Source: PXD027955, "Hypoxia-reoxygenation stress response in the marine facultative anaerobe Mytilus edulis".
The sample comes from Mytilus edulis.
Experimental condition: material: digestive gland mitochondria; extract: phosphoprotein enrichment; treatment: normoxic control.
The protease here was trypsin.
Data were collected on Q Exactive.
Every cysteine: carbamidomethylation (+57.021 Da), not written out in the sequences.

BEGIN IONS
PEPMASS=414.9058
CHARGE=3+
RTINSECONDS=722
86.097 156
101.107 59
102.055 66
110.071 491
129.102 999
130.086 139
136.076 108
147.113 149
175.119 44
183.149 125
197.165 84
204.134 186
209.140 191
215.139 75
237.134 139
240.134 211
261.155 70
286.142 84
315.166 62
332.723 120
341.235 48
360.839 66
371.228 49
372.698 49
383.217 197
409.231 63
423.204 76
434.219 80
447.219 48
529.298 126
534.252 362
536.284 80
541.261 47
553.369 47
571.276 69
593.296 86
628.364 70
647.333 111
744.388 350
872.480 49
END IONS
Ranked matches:
* KLEKPISNEGK (confident, 99%)
Molecular formula: C54H95N15O18; Calculated mass: 1241.6980 Da; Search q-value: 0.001; Measured neutral mass: 1241.696 Da; Termini: one end was not made by the enzyme
Ion assignments:
ion	m/z
y1	147.113
y2	204.134
y4	447.219
y5	534.252
y6	647.333
y7	744.388
y7++	372.698
y8	872.480
b3	371.228
y1-H2O	129.102
y1-NH3	130.086
y3-H2O	315.166
a1	101.107
p-NH3+++	409.231
internal PISNE	541.261
imm L/I	86.097
imm E	102.055